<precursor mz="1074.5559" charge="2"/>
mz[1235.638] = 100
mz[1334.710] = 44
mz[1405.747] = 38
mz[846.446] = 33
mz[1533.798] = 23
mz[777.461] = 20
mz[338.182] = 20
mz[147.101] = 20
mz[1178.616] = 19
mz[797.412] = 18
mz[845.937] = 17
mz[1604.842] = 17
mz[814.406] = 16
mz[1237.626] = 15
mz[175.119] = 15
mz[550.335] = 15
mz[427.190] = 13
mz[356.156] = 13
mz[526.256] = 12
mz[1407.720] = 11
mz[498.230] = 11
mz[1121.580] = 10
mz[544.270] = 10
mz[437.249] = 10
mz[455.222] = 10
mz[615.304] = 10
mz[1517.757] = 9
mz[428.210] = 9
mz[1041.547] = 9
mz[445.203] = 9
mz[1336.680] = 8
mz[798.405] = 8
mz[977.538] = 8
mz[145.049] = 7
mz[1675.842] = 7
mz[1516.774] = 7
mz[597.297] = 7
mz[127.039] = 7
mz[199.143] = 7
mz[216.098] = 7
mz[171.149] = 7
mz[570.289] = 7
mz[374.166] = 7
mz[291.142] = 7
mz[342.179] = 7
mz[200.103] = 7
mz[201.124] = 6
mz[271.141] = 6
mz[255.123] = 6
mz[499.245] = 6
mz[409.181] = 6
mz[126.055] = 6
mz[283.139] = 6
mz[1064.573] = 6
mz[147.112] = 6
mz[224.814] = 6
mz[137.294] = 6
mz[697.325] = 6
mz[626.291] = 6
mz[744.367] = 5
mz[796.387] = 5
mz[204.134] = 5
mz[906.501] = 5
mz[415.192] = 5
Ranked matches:
* VTGGSAAAQAVGGGSAEGGILVYR, 0.99
Modified residues: none; Elemental formula: C91H150N28O32; Calculated monoisotopic mass: 2147.0971 Da; Precursor error: +0.1 ppm; Species: Chlamydomonas reinhardtii; Precursor neutral mass: 2147.097 Da
Identified fragments:
1235.638 → y13
1334.710 → y14
1405.747 → y15
1533.798 → y16
777.461 → y7
338.182 → y2
1178.616 → y12
1604.842 → y17
814.406 → b10
175.119 → y1
550.335 → y4
526.256 → b7-H2O
1121.580 → y11
544.270 → b7
437.249 → y3
455.222 → b6-H2O
615.304 → b8
977.538 → y9
1516.774 → y16-NH3
597.297 → b8-H2O
216.098 → int. TGG
342.179 → int. AAAQ
200.103 → int. AQ
201.124 → b2
271.141 → int. AAQ
1064.573 → y10
796.387 → b10-H2O
906.501 → y8

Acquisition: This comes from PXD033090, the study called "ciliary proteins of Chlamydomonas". In terms of species, the sample is from Chlamydomonas reinhardtii. Recorded for this sample: strain: 21gr (CC-1690, mt+); genotype: wild type; material: cilia. Digestion enzyme: trypsin. Note that the data were acquired on Q Exactive HF with HCD fragmentation.